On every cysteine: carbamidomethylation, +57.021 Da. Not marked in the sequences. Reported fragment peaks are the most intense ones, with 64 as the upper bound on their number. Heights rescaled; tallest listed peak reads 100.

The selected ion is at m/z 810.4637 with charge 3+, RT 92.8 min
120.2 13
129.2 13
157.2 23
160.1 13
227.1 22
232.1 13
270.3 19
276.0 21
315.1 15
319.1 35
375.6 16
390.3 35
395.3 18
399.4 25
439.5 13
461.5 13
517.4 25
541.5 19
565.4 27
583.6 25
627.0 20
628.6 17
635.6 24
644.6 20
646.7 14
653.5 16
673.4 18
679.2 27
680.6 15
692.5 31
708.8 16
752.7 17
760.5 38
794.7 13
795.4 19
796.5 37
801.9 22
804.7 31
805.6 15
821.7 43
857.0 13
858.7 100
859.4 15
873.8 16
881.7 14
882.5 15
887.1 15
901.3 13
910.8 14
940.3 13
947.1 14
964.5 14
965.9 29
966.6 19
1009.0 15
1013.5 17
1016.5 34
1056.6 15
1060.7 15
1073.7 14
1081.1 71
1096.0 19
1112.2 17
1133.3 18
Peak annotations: 541.5 y5, 653.5 y12^2, 794.7 y15^2 +GKP, 858.7 y17^2 +GA, 965.9 y19^2 +TL, 1016.5 y20^2 +T, 1081.1 y21^2 +E, 157.2 b1 +(+43.01)-L, 270.3 b2 +I, 399.4 b3 +E, 129.2 a1, 804.7 prec-18^3
Top candidate: (+43.01)-LIETTLGAGKPLALVCHAPGVLR (confidence 80%)

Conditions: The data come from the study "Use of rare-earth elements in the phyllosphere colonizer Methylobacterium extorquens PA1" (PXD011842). Sample organism: Methylorubrum extorquens PA1. Recorded for this sample: strain: PA1; material: bacterial cells. Proteolytic enzyme: trypsin. The fragmentation method was HCD, and the measurements were made on Orbitrap Fusion. MS2 resolution: low (0.5 m/z tolerance).